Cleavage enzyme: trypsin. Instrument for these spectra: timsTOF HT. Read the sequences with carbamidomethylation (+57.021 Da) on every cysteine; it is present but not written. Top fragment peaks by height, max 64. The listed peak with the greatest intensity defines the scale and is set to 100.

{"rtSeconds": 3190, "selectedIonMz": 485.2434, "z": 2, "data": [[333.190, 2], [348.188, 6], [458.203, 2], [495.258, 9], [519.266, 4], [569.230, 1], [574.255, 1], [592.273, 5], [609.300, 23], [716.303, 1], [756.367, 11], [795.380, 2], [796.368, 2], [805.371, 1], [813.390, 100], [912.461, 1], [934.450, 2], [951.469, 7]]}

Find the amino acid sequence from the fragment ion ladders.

The precursor at m/z 485.2434, charge 2+, has a neutral mass of 968.472 Da.

y series | from C-terminus | start H2O + H+ (19.018):
y ion 348.188: +329.170 = a gap that this step does not resolve
y ion 495.258: +147.070 = F
y ion 609.300: +114.042 = N
y ion 756.367: +147.067 = F
y ion 813.390: +57.023 = G
y ion 912.461: +99.071 = V
From: last y ion; to: whole peptide (MH+); difference: 57.02 = G

Putting the steps together: GVGFNF<gap 329.170>. This is not a full sequence.

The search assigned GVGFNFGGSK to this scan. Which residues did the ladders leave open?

The gap of 329.170 is GGSK, calculated 329.170.
Whole peptide: calculated 968.472 Da, measured 968.472.

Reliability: 99%
Matched peaks: 348.188 y4; 495.258 y5; 609.300 y6; 756.367 y7; 813.390 y8; 912.461 y9; 592.273 y6-NH3; 795.380 y8-H2O; 796.368 y8-NH3; 458.203 b5-NH3; 805.371 b9-H2O